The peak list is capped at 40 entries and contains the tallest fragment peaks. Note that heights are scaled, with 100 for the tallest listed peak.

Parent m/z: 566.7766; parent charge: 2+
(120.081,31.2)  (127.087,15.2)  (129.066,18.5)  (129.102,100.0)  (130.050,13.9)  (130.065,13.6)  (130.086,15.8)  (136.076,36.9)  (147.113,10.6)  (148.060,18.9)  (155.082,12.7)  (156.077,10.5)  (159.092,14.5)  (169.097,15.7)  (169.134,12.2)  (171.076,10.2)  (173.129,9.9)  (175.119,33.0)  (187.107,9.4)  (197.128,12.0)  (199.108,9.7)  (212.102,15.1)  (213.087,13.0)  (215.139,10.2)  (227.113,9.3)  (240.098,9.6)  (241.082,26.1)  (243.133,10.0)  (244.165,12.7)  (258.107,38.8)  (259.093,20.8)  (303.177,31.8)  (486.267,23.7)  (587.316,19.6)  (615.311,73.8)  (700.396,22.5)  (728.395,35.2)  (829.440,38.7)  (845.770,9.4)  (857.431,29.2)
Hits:
1. SRLEELEQE | 0.99
PTMs: none
Elemental formula: C46H77N13O20
Calculated mass: 1131.5408 Da
Error: -1.9 ppm
Backbone bonds with an ion: 5 of 8
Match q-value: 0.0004
Precursor neutral mass: 1131.539 Da
Termini: one end was not made by the enzyme
Stretches of unproven order: S1-E4
Explained peaks: 130.050 is y1-H2O | 148.060 is y1 | 227.113 is b2-NH3 | 258.107 is y2-H2O | 259.093 is y2-NH3 | 486.267 is b4 | 587.316 is a5 | 615.311 is b5 | 700.396 is a6 | 728.395 is b6 | 829.440 is a7 | 857.431 is b7

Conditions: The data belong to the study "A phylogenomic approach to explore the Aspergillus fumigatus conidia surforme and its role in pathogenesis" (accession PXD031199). Sample conditions: material: conidial surface peptides (trypsin shaving); medium: potato dextrose agar. The protein sample was treated with trypsin for digestion. Acquisition was done on Q Exactive HF.